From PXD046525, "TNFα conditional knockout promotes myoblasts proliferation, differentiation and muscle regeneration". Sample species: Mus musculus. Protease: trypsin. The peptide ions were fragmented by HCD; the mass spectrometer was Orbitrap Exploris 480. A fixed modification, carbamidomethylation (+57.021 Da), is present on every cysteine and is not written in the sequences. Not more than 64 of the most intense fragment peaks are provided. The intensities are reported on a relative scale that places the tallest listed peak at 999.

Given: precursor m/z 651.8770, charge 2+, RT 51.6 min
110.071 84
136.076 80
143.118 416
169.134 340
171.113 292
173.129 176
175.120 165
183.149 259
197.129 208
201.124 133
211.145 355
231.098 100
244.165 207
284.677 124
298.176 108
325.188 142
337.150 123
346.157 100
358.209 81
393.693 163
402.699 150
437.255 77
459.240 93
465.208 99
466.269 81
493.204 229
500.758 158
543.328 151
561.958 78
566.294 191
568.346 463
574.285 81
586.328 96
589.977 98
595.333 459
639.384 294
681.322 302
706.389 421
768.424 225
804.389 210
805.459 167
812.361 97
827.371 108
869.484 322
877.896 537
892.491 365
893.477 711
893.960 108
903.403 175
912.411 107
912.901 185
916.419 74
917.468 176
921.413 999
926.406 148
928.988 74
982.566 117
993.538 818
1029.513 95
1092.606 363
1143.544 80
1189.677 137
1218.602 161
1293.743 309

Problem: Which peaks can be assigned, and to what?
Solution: 175.120 is y1 +R, 543.328 is y5, 706.389 is y6 +Y, 805.459 is y7 +V, 892.491 is y8 +S, 993.538 is y9 +T, 1092.606 is y10 +V, 595.333 is y11++ +P, 211.145 is b2 +IP, 586.328 is y11-H2O++, 183.149 is a2, 298.176 is internal PVT, 136.076 is Y immonium

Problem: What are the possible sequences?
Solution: IPVTSVYSAPLR (confidence 99%)
Looks chimeric with: VAPEEHPTLLTEAPLNPK, 3+, precursor 652.69. Ions: 171.113 is b2, 244.165 is y2, 358.209 is y3, 568.346 is y5, 639.384 is y6, 768.424 is y7, 1293.743 is y12